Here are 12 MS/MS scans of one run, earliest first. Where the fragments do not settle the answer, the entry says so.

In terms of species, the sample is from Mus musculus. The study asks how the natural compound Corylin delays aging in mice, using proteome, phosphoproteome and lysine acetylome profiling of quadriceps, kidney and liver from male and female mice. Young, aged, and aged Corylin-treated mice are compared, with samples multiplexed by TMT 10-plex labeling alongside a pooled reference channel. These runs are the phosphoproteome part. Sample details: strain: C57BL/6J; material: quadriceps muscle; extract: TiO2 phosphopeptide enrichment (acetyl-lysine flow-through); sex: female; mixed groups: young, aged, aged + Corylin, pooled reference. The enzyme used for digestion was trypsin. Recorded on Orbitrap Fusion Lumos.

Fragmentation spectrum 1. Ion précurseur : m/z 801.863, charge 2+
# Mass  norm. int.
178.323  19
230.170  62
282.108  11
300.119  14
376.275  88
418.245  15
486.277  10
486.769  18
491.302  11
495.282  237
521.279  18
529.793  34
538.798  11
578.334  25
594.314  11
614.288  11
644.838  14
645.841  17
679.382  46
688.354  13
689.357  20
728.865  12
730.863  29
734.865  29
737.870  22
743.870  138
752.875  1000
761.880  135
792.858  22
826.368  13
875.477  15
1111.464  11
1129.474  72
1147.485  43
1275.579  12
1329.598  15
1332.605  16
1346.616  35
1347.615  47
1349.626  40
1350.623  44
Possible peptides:
* (ac)-SSTES(ph)PGRTSDK(tmt): 98%
Molecular formula: C58[13C]4H105N17[15N]O29P
Intensity explained: 70%
From protein: Synaptophysin-like protein 2 (Sypl2, O89104)
Position in protein: 2-13
Ion assignments: 230.170 is whole tag, 300.119 is b3-H2O, 376.275 is y1, 486.277 is y7-H2O++, 486.769 is y7-NH3++, 491.302 is y2, 495.282 is y7++, 529.793 is y8-H3PO4++, 578.334 is y3, 594.314 is y9-H3PO4++, 614.288 is int. PGRTSD, 644.838 is y10-H3PO4++, 679.382 is y4, 688.354 is y11-H3PO4++, 752.875 is precursor-H3PO4++, 792.858 is precursor-H2O++, 826.368 is b8-H3PO4, 875.477 is y6-NH3, 1129.474 is b11-H3PO4

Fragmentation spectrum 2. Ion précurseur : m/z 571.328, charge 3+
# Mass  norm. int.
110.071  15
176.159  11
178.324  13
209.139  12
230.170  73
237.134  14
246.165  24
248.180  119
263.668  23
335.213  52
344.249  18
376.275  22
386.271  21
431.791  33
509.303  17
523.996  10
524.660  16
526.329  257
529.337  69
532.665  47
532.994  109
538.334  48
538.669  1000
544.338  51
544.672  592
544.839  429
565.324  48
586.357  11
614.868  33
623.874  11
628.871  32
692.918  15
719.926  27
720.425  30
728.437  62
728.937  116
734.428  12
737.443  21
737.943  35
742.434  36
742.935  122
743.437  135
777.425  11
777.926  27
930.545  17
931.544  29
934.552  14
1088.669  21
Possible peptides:
* (tmt)-RGT(ph)PEK(tmt)EK(tmt): 99%
Molecular formula: C63[13C]12H130N16[15N]3O23P
Intensity explained: 50%
From protein: Sorbin and SH3 domain-containing protein 2 (Sorbs2, Q3UTJ2)
Position in protein: 938-945
Ion assignments: 230.170 is whole tag, 263.668 is b3-H3PO4++, 376.275 is y1, 386.271 is b1, 431.791 is y3++, 526.329 is b3-H3PO4, 538.669 is precursor-H3PO4+++, 544.839 is y5++, 565.324 is precursor-H2O+++, 586.357 is y6-H3PO4++, 614.868 is y7-H3PO4++, 1088.669 is y5

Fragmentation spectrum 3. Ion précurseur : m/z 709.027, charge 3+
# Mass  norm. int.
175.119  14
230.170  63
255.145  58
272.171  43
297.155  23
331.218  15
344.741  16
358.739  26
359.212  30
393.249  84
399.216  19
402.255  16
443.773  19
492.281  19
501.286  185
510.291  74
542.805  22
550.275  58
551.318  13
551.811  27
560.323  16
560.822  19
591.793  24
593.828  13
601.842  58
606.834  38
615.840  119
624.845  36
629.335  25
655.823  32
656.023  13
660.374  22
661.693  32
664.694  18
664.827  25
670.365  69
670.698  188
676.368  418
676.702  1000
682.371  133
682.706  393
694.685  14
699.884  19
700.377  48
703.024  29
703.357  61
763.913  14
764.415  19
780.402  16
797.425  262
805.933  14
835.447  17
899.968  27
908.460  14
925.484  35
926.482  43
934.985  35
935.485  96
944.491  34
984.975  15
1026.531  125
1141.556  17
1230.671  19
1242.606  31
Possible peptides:
* (tmt)-EK(tmt)S(ph)TDTQPAQTQPR: 95%
Molecular formula: C80[13C]8H148N23[15N]2O33P
Intensity explained: 63%
From protein: Alpha-protein kinase 3 (Alpk3, Q924C5)
Position in protein: 359-372
Ion assignments: 175.119 is y1, 230.170 is whole tag, 255.145 is y2-NH3, 272.171 is y2, 297.155 is int. QPA, 331.218 is a1, 358.739 is b2++, 359.212 is b1, 393.249 is b3-H3PO4++, 399.216 is y7++, 443.773 is b4-H3PO4++, 550.275 is b5++, 551.811 is b6-H3PO4++, 591.793 is b6-H2O++, 615.840 is b7-H3PO4++, 629.335 is y5, 655.823 is b7-H2O++, 664.827 is b7++, 676.368 is precursor-H3PO4+++, 676.702 is precursor-H3PO4+++ isotope, 699.884 is b9-H3PO4++, 700.377 is y6, 703.024 is precursor-H2O+++, 703.357 is precursor-NH3+++, 763.913 is b10-H3PO4++, 764.415 is b10-H3PO4++ isotope, 780.402 is y7-NH3, 797.425 is y7, 908.460 is y8-NH3, 925.484 is y8, 1026.531 is y9, 1141.556 is y10, 1230.671 is b7-H3PO4, 1242.606 is y11

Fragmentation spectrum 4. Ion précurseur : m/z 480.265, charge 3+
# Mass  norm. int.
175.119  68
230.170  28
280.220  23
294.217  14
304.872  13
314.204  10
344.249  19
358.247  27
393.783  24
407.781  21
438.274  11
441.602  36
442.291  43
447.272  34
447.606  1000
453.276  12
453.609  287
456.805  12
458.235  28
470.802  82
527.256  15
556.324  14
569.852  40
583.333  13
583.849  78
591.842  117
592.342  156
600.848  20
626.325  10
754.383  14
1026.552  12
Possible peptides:
* (tmt)-K(tmt)QVS(ph)GPER: 99%
Molecular formula: C53[13C]8H106N15[15N]2O20P
Intensity explained: 63%
From protein: Alpha-crystallin B chain (Cryab, P23927)
Position in protein: 150-157
Ion assignments: 175.119 is y1, 230.170 is whole tag, 294.217 is b1++, 358.247 is b2++, 407.781 is b3++, 442.291 is b4-H3PO4++, 447.606 is precursor-H3PO4+++, 458.235 is y4, 470.802 is b5-H3PO4++, 527.256 is y5-H3PO4, 583.849 is b7-H3PO4++, 626.325 is y6-H3PO4, 754.383 is y7-H3PO4

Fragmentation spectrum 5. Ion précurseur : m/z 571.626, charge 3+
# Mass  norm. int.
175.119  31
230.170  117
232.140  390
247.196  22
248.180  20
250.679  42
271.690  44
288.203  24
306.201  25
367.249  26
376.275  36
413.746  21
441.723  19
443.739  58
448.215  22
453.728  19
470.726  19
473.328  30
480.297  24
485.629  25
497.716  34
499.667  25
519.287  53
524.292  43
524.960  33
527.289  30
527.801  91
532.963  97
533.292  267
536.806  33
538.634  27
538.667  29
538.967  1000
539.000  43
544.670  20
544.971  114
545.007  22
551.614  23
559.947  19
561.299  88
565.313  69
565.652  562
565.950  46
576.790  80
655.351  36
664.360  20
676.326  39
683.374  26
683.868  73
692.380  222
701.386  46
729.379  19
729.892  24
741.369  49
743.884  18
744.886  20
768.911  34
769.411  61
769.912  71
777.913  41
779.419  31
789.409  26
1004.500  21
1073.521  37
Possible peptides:
* (tmt)-RRS(ph)NTLDITDGR: 98%
Molecular formula: C63[13C]4H119N23[15N]O26P
Intensity explained: 50%
From protein: FRY like transcription coactivator (Fryl, F8VQ05)
Position in protein: 1956-1967
Ion assignments: 175.119 is y1, 230.170 is whole tag, 232.140 is y2, 271.690 is b2++, 306.201 is b3-H3PO4++, 413.746 is b5-H3PO4++, 448.215 is y4, 453.728 is b5-H2O++, 527.801 is b7-H3PO4++, 538.967 is precursor-H3PO4+++, 561.299 is y5, 565.950 is precursor-NH3+++, 576.790 is b7++, 676.326 is y6, 692.380 is b10-H3PO4++, 741.369 is b10++, 789.409 is y7, 1004.500 is y9, 1073.521 is y10-H3PO4

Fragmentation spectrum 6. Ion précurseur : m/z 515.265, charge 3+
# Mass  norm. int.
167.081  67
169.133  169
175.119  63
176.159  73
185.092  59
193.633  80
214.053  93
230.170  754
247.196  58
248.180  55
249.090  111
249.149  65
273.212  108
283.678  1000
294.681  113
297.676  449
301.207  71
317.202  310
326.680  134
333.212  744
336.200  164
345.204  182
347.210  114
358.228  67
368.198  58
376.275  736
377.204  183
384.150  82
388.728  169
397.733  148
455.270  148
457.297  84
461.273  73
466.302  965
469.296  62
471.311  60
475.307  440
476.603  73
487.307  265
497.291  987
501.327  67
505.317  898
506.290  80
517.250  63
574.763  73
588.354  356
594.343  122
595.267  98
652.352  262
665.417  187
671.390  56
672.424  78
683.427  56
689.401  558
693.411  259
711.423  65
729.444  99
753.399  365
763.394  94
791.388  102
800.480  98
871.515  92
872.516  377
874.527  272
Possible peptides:
* (tmt)-SPT(ph)PVTM(ox)EK(tmt): 95%
Molecular formula: C58[13C]8H113N12[15N]2O23PS
Intensity explained: 47%
From protein: Transmembrane protein 100 (Tmem100, Q9CQG9)
Position in protein: 15-23
Ion assignments: 230.170 is whole tag, 294.681 is y3-CH4SO++, 317.202 is b1, 326.680 is y3++, 345.204 is y4-CH4SO++, 368.198 is y4-H2O++, 376.275 is y1, 377.204 is y4++, 487.307 is y2-H2O, 497.291 is b3-H3PO4, 505.317 is y2, 588.354 is y3-CH4SO, 594.343 is b4-H3PO4, 595.267 is b3, 652.352 is y3, 689.401 is y4-CH4SO, 693.411 is b5-H3PO4, 753.399 is y4, 763.394 is a5, 791.388 is b5

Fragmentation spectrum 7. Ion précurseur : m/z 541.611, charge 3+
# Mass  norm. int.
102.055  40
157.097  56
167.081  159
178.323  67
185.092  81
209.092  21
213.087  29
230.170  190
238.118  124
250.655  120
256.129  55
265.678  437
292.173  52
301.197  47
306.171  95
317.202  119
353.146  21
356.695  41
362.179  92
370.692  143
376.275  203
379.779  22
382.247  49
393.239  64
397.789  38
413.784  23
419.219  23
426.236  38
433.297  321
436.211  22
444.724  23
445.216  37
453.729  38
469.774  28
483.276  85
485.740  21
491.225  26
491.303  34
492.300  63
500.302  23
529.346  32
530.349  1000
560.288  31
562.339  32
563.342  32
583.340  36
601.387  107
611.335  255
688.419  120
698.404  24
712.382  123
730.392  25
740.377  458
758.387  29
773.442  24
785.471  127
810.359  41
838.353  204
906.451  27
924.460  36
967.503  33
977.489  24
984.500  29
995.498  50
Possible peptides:
* (tmt)-SPS(ph)QEPSAPGK(tmt): 95%
* (tmt)-S(ph)PSQEPSAPGK(tmt): 5%
The doubt is over which residue is modified.
Molecular formula: C61[13C]8H114N15[15N]2O25P
Intensity explained: 72%
From protein: Eukaryotic translation initiation factor 3 subunit B (Eif3b, Q8JZQ9)
Position in protein: 88-98
Ion assignments, taking the likeliest candidate: 102.055 is Imm-E, 157.097 is int. PS-CO, 167.081 is int. PS-H2O, 185.092 is int. PS, 230.170 is whole tag, 238.118 is int. PSA-H2O, 256.129 is int. PSA, 265.678 is y3++, 301.197 is y4++, 317.202 is b1, 376.275 is y1, 393.239 is y6++, 433.297 is y2, 436.211 is y10+++, 483.276 is b3-H3PO4, 530.349 is y3, 601.387 is y4, 611.335 is b4-H3PO4, 688.419 is y5, 740.377 is b5-H3PO4, 785.471 is y6, 810.359 is a5, 838.353 is b5, 924.460 is b7-H3PO4, 995.498 is b8-H3PO4

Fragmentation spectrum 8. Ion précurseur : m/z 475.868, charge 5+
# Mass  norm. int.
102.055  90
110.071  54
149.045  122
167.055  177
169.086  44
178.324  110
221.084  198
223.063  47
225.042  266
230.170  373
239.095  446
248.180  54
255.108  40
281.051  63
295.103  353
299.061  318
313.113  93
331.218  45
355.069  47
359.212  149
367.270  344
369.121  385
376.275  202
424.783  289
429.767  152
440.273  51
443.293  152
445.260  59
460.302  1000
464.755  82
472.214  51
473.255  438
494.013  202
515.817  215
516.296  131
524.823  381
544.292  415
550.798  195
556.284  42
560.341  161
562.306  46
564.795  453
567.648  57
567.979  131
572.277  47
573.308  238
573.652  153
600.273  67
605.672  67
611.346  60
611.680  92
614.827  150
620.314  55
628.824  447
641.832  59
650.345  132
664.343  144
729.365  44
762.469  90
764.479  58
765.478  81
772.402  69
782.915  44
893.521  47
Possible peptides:
* (tmt)-ENAIDRAEQAEADK(tmt)K(tmt): 50%
* (tmt)-ENALDRAEQAEADK(tmt)K(tmt): 50%
Mass alone cannot separate the I and L versions.
Ion assignments, taking the likeliest candidate: 102.055 is Imm-E, 230.170 is whole tag, 331.218 is a1, 359.212 is b1, 367.270 is y2++, 376.275 is y1, 424.783 is y3++, 445.260 is a2, 460.302 is y4++, 464.755 is b6++, 472.214 is int. DRAE, 473.255 is b2, 515.817 is y5-H2O++, 516.296 is a3, 524.823 is y5++, 544.292 is b3, 556.284 is b8-NH3++, 560.341 is y6++, 564.795 is b8++, 573.652 is y11+++, 611.346 is y12+++, 611.680 is y12+++ isotope, 620.314 is b9-NH3++, 628.824 is b9++, 664.343 is b10++, 772.402 is b5

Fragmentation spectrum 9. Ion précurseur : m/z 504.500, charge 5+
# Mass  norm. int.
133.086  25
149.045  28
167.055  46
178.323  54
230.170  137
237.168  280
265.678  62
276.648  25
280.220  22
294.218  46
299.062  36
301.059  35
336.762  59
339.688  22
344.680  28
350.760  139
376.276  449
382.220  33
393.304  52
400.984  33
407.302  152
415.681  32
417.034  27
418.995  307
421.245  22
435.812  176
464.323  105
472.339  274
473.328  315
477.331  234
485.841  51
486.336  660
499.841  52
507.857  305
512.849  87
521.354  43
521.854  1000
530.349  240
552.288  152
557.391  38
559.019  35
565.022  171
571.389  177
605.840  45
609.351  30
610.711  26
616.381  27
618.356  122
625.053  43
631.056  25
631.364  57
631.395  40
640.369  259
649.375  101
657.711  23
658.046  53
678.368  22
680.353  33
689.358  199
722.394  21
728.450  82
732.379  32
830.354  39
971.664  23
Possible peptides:
* (tmt)-K(tmt)LIGTAVPQRTS(ph)PTGPK(tmt): 80%
* (tmt)-K(tmt)LIGTAVPQRT(ph)SPTGPK(tmt): 15%
The doubt is over which residue is modified.
From protein: Microtubule-associated protein RP/EB family member 3 (Mapre3, Q6PER3)
Position in protein: 151-167
Ion assignments, taking the likeliest candidate: 230.170 is whole tag, 237.168 is y2++, 265.678 is y3++, 294.218 is b1++, 350.760 is b2++, 376.276 is y1, 382.220 is int. PQR, 407.302 is b3++, 435.812 is b4++, 473.328 is y2, 477.331 is b5-H2O++, 486.336 is b5++, 512.849 is b6-H2O++, 521.854 is b6++, 530.349 is y3, 571.389 is b7++, 631.395 is y4, 640.369 is y10-H3PO4++, 680.353 is y10-H2O++, 689.358 is y10++, 728.450 is y5, 971.664 is b5

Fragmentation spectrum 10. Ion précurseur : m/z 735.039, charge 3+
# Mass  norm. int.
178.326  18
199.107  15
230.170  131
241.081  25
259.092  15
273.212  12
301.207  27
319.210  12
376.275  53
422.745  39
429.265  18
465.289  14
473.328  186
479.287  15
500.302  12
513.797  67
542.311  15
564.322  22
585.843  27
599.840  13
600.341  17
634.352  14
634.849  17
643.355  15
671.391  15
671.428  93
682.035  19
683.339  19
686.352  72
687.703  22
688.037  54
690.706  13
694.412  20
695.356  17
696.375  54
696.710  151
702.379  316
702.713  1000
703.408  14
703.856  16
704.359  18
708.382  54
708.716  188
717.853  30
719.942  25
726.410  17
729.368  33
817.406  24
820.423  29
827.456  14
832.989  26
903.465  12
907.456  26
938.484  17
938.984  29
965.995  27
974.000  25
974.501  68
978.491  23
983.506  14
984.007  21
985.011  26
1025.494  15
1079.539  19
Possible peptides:
* (tmt)-AQATSRLS(ph)TASC(mmts)PTPK(tmt): 98%
Molecular formula: C83[13C]8H158N23[15N]2O31PS2
Intensity explained: 35%
From protein: Gephyrin (Gphn, Q8BUV3)
Position in protein: 273-288
Ion assignments: 230.170 is whole tag, 273.212 is a1, 301.207 is b1, 376.275 is y1, 422.745 is b6++, 429.265 is b2, 473.328 is y2, 479.287 is b7++, 500.302 is b3, 513.797 is b8-H3PO4++, 564.322 is b9-H3PO4++, 599.840 is b10-H3PO4++, 600.341 is b10-H3PO4++ isotope, 643.355 is b11-H3PO4++, 671.428 is y4, 683.339 is b11-H2O++, 702.379 is precursor-H3PO4+++, 717.853 is b12-H3PO4++, 729.368 is precursor-NH3+++, 820.423 is y5, 827.456 is b6-NH3, 907.456 is y6, 978.491 is y7, 1079.539 is y8

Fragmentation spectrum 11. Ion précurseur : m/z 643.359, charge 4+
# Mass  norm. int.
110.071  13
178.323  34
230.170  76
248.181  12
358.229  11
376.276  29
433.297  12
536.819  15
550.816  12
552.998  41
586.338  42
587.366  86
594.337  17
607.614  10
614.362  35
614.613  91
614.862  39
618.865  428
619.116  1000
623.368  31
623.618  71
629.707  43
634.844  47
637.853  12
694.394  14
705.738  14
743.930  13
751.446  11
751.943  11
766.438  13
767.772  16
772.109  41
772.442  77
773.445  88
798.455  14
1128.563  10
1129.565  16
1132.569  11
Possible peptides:
* (tmt)-QLDEK(tmt)DSLVSQLS(ph)RGK(tmt): 50%
* (tmt)-QLDEK(tmt)DSLVS(ph)QLSRGK(tmt): 45%
The doubt is over which residue is modified.
From protein: Myosin-1 (Myh1, Q5SX40)
Position in protein: 1297-1312
Ion assignments, taking the likeliest candidate: 230.170 is whole tag, 358.229 is b1, 376.276 is y1, 433.297 is y2, 536.819 is b5++, 586.338 is b3, 594.337 is b6++, 618.865 is precursor-H3PO4++++, 619.116 is precursor-H3PO4++++ isotope, 637.853 is b7++, 694.394 is b8++, 743.930 is b9++

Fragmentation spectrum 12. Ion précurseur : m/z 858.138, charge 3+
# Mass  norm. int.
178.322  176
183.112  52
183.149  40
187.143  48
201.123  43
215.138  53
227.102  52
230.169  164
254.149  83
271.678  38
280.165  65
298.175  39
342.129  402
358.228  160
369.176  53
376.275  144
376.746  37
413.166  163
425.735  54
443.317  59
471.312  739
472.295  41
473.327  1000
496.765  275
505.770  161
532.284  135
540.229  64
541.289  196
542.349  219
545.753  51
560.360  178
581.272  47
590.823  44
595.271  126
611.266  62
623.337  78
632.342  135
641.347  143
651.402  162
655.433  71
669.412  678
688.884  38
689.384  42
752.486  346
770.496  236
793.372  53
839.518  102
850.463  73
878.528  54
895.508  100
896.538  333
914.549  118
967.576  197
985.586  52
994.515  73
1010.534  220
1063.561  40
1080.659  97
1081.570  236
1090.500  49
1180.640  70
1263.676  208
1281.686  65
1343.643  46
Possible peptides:
* (tmt)-QIPTPEDAVTILAGSPLS(ph)PK(tmt): 99%
Molecular formula: C107[13C]8H193N24[15N]2O37P
Intensity explained: 72%
From protein: Nascent polypeptide-associated complex subunit alpha, muscle-specific form (Naca, P70670)
Position in protein: 1160-1179
Ion assignments: 183.112 is int. VT-H2O, 187.143 is int. TI-CO, 201.123 is int. VT, 215.138 is int. TI, 227.102 is int. PE, 230.169 is whole tag, 271.678 is y3-H3PO4++, 280.165 is int. SPL-H2O, 298.175 is int. SPL, 342.129 is int. PED, 358.228 is b1, 376.275 is y1, 376.746 is y5-H3PO4++, 413.166 is int. PEDA, 425.735 is y5++, 443.317 is a2, 471.312 is b2, 473.327 is y2, 540.229 is int. PTPED, 542.349 is y3-H3PO4, 611.266 is int. PTPEDA, 651.402 is b4-H2O, 655.433 is y4-H3PO4, 669.412 is b4, 752.486 is y5-H3PO4, 839.518 is y6-H3PO4, 850.463 is y5, 895.508 is b6, 896.538 is y7-H3PO4, 967.576 is y8-H3PO4, 994.515 is y7, 1010.534 is b7, 1063.561 is b8-H2O, 1080.659 is y9-H3PO4, 1081.570 is b8, 1180.640 is b9, 1263.676 is b10-H2O, 1281.686 is b10